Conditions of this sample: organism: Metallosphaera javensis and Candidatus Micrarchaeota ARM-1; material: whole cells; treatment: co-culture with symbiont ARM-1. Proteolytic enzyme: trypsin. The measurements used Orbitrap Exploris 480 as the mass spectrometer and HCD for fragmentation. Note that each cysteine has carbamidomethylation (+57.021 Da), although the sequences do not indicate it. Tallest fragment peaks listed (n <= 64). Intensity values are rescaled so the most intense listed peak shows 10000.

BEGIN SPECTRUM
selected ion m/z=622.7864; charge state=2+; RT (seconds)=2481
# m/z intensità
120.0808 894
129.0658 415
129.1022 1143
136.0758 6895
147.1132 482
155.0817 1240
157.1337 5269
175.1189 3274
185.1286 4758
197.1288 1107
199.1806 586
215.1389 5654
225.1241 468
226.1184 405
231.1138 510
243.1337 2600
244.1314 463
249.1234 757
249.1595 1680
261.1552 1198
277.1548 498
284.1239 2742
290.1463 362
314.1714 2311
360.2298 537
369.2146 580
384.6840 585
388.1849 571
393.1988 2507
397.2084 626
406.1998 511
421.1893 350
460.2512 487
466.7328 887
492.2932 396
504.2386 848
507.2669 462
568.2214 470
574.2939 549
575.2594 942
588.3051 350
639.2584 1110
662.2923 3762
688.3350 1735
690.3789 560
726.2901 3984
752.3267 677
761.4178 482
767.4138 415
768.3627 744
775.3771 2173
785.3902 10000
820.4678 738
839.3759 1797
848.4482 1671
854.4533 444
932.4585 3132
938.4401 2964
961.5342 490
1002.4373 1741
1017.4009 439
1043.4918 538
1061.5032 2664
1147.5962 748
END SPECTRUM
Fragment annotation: 136.08 [imm(Y)], 175.12 [y1], 215.14 [a2], 225.12 [b2-H2O], 243.13 [b2], 290.15 [y2], 388.18 [b3-H2O], 406.20 [b3], 421.19 [y3], 568.22 [y4], 575.26 [y5-CH4SO], 588.31 [b5-H2O], 639.26 [y5], 662.29 [y6-CH4SO], 726.29 [y6], 775.38 [y7-CH4SO], 839.38 [y7], 938.44 [y8-CH4SO], 1002.44 [y8]
Possible peptides:
  EIYLSAM(+15.99)MDR	55%
  EIYLSAMM(+15.99)DR	40%
These differ only in where the modification sits.
Measured neutral mass: 1243.558 Da